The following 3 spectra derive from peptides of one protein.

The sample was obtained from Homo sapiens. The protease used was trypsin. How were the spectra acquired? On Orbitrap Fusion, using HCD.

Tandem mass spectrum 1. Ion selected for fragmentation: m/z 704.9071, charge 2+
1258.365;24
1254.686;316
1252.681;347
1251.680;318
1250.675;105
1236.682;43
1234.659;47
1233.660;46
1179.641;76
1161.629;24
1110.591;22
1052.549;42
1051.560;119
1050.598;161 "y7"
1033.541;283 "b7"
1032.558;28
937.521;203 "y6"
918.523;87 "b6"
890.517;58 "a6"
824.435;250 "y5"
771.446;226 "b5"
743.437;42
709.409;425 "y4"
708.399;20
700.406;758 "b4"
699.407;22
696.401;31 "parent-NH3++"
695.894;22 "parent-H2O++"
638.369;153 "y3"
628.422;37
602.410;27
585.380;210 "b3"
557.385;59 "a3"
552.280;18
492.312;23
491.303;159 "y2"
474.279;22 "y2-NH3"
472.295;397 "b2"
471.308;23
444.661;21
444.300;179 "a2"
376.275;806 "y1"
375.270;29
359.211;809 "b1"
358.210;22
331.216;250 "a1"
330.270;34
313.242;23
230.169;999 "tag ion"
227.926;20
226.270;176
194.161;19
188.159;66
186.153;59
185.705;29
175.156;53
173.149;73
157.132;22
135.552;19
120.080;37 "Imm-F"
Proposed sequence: [TMT6plex]-EILDAFDK[TMT6plex]
Conf.: 99%

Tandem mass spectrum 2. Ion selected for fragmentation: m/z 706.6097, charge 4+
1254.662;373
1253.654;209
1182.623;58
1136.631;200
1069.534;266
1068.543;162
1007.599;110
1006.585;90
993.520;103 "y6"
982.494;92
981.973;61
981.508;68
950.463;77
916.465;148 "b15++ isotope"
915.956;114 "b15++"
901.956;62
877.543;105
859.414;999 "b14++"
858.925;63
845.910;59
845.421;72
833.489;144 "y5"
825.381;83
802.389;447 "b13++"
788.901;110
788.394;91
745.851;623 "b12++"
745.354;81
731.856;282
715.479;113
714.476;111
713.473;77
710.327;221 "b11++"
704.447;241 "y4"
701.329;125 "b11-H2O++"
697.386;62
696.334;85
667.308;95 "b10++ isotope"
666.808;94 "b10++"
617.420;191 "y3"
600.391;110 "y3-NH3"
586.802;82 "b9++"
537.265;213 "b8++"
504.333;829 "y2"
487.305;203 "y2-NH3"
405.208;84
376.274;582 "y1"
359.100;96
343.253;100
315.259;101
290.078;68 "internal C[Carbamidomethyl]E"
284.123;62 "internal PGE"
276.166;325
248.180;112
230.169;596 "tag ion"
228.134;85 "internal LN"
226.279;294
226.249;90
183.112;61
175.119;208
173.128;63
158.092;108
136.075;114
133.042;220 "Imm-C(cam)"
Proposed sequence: [TMT6plex]-GEMSRPGEVC[Carbamidomethyl]SALNLC[Carbamidomethyl]ESLQK[TMT6plex]
Conf.: 99%

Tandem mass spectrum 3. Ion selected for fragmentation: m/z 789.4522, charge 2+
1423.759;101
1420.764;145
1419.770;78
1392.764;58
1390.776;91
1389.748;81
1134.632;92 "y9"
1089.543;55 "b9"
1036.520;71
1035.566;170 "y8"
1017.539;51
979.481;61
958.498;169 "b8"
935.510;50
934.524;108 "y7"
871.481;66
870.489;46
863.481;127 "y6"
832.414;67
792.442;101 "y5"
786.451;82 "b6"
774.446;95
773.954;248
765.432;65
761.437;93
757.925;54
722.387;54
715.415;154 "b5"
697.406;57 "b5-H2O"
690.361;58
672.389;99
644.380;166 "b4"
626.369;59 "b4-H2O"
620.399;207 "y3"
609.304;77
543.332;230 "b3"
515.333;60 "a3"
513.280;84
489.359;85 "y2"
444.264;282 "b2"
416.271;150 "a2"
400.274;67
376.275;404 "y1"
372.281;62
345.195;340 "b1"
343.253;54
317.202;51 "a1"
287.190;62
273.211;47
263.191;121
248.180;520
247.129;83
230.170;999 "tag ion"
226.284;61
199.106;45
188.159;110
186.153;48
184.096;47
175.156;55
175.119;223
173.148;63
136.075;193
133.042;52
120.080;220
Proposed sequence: [TMT6plex]-DVVTAAGDMLK[TMT6plex]
Conf.: 99%

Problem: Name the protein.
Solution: Prosaposin (PSAP, P07602).

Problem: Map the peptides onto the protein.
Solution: DVVTAAGDMLK (68-78), GEMSRPGEVCSALNLCESLQK (123-143), EILDAFDK (337-344).

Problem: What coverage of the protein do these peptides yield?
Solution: 40 of 524 residues covered (8%).